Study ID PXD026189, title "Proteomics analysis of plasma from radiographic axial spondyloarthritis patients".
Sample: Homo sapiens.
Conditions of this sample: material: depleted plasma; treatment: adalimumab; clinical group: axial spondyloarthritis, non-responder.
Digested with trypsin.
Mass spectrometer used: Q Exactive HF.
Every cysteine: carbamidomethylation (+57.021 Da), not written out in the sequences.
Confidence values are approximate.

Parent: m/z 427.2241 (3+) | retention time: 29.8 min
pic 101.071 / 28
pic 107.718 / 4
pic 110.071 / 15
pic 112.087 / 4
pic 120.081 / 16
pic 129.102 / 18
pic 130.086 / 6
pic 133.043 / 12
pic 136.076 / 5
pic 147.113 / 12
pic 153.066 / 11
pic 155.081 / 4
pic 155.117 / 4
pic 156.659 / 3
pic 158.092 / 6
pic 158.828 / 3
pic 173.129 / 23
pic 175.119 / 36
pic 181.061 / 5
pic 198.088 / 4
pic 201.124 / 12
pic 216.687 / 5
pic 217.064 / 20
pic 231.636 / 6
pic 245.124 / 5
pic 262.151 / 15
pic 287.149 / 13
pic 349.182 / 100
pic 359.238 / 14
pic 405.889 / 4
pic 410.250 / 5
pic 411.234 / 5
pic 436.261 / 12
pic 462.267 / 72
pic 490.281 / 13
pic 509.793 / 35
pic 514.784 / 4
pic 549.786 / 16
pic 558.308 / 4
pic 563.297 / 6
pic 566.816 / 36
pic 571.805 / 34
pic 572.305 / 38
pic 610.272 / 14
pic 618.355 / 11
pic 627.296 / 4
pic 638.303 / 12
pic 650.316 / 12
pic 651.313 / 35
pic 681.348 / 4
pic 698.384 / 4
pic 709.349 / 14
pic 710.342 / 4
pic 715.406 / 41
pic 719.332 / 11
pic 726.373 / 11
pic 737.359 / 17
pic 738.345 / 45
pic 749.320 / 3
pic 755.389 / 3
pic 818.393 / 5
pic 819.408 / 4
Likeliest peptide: M[Oxidation]NFRPGVLSSR
P(correct): 99%
Mods: oxidation on M1
Chemical formula: C54H90N18O16S
Monoisotopic mass: 1278.6503 Da
Cleavages seen: 10 of 10
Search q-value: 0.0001
Source protein: Inter-alpha-trypsin inhibitor heavy chain H4 (ITIH4, Q14624)
Protein's organism: Homo sapiens
Neutral mass: 1278.650 Da
Stretches of unproven order: none
Ions assigned: y1 = 175.119; y2 = 262.151; y3 = 349.182; y4 = 462.267; y4++ = 231.636; y6 = 618.355; y7 = 715.406; y8++ = 436.261; y9++ = 509.793; y10++ = 566.816; b6 = 719.332; b7 = 818.393; y1-NH3 = 158.092; y2-NH3 = 245.124; y7-NH3 = 698.384; y10-NH3++ = 558.308; b2-CH4SO = 198.088; precursor-CH4SO+++ = 405.889; PG internal = 155.081; LS-CO internal = 173.129; LS internal = 201.124; RPGV internal = 410.250; imm R-NH3 = 112.087; imm F = 120.081